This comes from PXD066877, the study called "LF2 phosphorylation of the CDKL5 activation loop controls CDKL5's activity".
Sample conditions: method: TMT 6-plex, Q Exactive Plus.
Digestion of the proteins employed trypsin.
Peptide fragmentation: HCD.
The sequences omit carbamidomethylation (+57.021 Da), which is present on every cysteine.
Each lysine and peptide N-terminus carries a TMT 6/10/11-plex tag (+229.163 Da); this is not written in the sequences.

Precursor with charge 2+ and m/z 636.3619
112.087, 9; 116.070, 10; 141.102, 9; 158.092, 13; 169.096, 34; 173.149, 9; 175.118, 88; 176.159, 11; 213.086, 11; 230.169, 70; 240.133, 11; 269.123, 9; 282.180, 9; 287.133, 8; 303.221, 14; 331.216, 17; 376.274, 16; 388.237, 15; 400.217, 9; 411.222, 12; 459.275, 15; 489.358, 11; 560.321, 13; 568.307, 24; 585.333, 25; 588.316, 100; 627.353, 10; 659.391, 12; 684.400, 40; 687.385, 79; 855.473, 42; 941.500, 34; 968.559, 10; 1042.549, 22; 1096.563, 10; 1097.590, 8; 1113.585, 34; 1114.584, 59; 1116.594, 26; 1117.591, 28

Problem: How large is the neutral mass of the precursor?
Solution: Neutral mass: 1270.709 Da; formula: (m/z − 1.00728) × 2.

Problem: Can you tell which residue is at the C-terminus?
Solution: The residue is arginine (R).

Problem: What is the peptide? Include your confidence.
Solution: {"TGAEVPALER": "99%"}

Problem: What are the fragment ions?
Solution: 588.316 -> b_4, 175.118 -> y_1, 687.385 -> b_5, 230.169 -> cleaved tag, 855.473 -> b_7, 684.400 -> y_6, 169.096 -> internal PA, 941.500 -> y_9, 585.333 -> y_5, 568.307 -> y_5-NH3, 331.216 -> b_1, 459.275 -> b_3, 388.237 -> b_2, 303.221 -> a_1, 560.321 -> a_4, 158.092 -> y_1-NH3, 411.222 -> internal PALE, 659.391 -> a_5, 968.559 -> b_8, 627.353 -> parent-H2O²⁺, 112.087 -> imm. R-NH3, 141.102 -> internal PA-CO, 282.180 -> internal PAL, 400.217 -> y_3-NH3, 287.133 -> y_2-NH3, 1097.590 -> b_9

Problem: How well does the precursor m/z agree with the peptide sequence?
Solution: The calculated m/z is 636.3615, so the error is +0.7 ppm.